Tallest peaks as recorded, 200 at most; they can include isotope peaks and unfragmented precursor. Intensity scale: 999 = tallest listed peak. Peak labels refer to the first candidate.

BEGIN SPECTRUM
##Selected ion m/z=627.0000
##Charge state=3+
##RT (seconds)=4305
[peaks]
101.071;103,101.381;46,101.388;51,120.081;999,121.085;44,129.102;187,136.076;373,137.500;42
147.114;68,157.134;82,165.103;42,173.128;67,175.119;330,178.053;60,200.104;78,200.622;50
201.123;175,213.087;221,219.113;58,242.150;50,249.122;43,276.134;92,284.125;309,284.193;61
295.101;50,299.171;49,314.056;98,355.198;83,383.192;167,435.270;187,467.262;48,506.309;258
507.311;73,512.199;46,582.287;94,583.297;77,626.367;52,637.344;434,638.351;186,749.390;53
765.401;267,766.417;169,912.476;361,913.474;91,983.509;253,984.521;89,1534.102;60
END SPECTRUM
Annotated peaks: y1 +R = 175.119; y3 +FL = 435.270; y4 +A = 506.309; y5 +M = 637.344; y6 +Q = 765.401; y7 +F = 912.476; y8 +A = 983.509; b2 +LS = 201.123; b6 = 583.297; a2 = 173.128; int(PD) = 213.087; int(AF) = 219.113; int(AVA) = 242.150; int(FQ) = 276.134; int(PDA) = 284.125; int(PDAV) = 383.192; Imm-Q = 101.071; Imm-F = 120.081; Imm-F+i = 121.085; y4+i = 507.311; y5+i = 638.351; y7+i = 913.474; y8+i = 984.521
Candidate peptides:
  LSPDAVAQ(+0.98)LAFQMAFLR (low)
  LSPDAVAQLAFQMAFLR with an M+1 precursor (low)
Deamidation and a 13C precursor both add about 1 Da.
Species: Homo sapiens

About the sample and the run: Sample origin: Homo sapiens. Experimental condition: material: ejaculated spermatozoa. Digestion of the proteins employed trypsin. Fragmentation | HCD.